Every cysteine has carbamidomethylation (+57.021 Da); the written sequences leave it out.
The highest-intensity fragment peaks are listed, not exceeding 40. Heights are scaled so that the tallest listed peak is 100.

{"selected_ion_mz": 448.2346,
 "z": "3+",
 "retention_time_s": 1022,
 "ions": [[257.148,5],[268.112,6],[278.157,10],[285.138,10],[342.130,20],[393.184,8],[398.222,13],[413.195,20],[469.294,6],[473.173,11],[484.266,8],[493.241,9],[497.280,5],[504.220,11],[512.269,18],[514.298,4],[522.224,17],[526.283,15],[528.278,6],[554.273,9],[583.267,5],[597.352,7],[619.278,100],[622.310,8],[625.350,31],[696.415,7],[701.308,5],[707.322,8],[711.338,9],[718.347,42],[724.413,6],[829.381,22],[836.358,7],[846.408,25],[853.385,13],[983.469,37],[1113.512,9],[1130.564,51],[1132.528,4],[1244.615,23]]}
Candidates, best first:
1) VIFHQVPEDMK | very strong
Elemental formula: C61H95N15O17S
Matched intensity: 70%
Cleavages seen: 8 of 10
Neutral mass: 1341.682 Da
Order not shown by the fragments: I2-F3, M10-K11
Interpreted peaks: 619.278 (y(5)), 718.347 (y(6)), 983.469 (y(8)), 625.350 (b(5)), 846.408 (y(7)), 829.381 (y(7)-NH3), 342.130 (int PED), 413.195 (int FHQ), 522.224 (y(4)), 526.283 (int IFHQ), 398.222 (int IFH), 473.173 (int PEDM), 504.220 (y(4)-H2O), 278.157 (y(2)), 285.138 (int FH), 1113.512 (y(9)-NH3), 622.310 (y(10)++), 393.184 (y(3)), 597.352 (a(5)), 469.294 (a(4)), 724.413 (b(6)), 497.280 (b(4)), 701.308 (y(6)-NH3)

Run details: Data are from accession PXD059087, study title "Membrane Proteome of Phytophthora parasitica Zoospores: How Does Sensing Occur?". Species: Phytophthora nicotianae. Conditions of this sample: material: zoospore flagella membrane fraction; time: zoospore stage; medium: V8 liquid medium, then 2% water agar for 7 days, zoospores released in water; extract: membrane-enriched (Mem-PER), SDS-PAGE gel band in-gel tryptic digest. Digested with trypsin. The measurements were made on timsTOF Pro.